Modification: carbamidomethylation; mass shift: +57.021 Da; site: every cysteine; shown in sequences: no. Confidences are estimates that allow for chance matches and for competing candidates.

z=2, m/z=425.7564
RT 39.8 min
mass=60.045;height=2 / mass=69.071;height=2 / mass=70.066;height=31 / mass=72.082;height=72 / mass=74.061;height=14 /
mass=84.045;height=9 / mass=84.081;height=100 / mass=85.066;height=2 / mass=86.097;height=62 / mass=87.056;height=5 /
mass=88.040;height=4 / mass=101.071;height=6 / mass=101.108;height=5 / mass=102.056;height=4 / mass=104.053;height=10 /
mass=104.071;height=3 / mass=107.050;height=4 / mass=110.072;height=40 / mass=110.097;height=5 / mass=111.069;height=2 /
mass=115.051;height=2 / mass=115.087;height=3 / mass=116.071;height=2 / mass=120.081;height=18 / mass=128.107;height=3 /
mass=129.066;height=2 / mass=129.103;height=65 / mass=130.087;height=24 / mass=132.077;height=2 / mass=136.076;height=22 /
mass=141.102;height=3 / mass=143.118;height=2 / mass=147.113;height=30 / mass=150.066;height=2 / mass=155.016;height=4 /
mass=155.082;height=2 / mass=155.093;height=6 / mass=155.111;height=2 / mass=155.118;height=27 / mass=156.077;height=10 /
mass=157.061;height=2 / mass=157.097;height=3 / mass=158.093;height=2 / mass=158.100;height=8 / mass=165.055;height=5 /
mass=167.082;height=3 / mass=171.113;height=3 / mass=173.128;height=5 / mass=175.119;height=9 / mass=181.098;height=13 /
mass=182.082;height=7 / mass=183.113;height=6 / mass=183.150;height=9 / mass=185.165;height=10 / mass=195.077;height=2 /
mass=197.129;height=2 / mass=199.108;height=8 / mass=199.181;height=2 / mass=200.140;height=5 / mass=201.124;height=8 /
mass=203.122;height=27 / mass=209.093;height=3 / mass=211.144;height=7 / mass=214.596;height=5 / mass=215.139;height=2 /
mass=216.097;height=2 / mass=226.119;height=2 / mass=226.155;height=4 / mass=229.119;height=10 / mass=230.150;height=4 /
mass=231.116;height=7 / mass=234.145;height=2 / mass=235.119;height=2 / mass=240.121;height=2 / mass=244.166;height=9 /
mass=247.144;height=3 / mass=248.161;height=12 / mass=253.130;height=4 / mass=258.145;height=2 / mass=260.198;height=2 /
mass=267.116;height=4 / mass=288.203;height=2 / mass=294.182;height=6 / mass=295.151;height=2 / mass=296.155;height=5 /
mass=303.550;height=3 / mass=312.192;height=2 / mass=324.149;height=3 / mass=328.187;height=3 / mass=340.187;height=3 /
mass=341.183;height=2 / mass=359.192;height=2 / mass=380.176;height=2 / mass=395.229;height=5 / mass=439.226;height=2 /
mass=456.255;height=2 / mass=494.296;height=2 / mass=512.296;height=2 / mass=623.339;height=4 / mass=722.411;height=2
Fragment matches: 72.082: imm V | 74.061: imm T | 84.045: imm E-H2O | 84.081: imm K-NH3 | 101.108: a1+ | 102.056: imm E | 120.081: imm F | 129.103: y1-H2O+ | 130.087: y1-NH3+ | 147.113: y1+ | 211.144: b2-NH3+ | 230.150: y2-H2O+ | 248.161: y2+ | 328.187: int(VEV) | 340.187: b3-NH3+ | 395.229: y3+ | 494.296: y4+ | 623.339: y5+ | 722.411: y6+
Candidates, best first:
1. KVEVFTK (high, 99%)
Mods: none; Molecular formula: C40H67N9O11; Precursor error: +2.6 ppm; Explained intensity: 43%; Precursor neutral mass: 849.498 Da; Residues whose order the peaks leave open: none

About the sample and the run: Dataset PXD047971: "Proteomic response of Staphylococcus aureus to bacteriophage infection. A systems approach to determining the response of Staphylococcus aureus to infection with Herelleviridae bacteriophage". Species: Staphylococcus aureus. The study asks how a phage-resistant clinical Staphylococcus aureus strain of sequence type 239 responds to infection with a Herelleviridae phage. Exponential cultures were either infected with phage vB_SauM-515A1 at MOI 10 or left uninfected for 30 min, in three biological replicates, and analysed by proteomics alongside transcriptomics. The sample: strain: SA191REV (sequence type 239); material: cells; medium: LB. The protease used was trypsin. The mass spectrometer used for acquisition was Q Exactive HF.